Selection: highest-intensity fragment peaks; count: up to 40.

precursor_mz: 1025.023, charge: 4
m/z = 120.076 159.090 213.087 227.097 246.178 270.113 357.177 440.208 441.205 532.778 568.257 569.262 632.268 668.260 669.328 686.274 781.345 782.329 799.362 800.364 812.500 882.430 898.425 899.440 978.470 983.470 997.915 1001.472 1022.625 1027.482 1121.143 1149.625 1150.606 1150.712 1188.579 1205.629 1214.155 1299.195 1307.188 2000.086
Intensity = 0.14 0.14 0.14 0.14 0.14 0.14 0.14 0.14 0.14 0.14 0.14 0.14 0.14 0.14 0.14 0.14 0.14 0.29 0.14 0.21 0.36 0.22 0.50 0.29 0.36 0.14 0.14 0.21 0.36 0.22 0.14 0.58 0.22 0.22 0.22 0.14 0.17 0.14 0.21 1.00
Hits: {"WSPEDAIVEQVTEWEGQIPDSFGQFAKPIPGAVELVK": "90%"}
PTMs: none
Molecular formula: C189H282N44O58
Bond coverage: 12 of 36
Neutral mass: 4096.063 Da
Peak annotations:
- W immonium, 159.090
- int. PD, 213.087
- y2, 246.178
- int. VEQ, 357.177
- int. PDSFGQ, 632.268
- b6-H2O, 668.260
- b6, 686.274
- b7-H2O, 781.345
- b7, 799.362
- y8, 812.500
- b8, 898.425
- y10, 1022.625
- b9, 1027.482
- y22++, 1149.625
- y11, 1150.712
- y23-NH3++, 1205.629
- y23++, 1214.155
- y24++, 1307.188
- y19, 2000.086

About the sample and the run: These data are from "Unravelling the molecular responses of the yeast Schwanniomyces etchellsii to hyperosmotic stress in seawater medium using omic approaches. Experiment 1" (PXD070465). Protease used: trypsin. The instrument used was TripleTOF 6600+.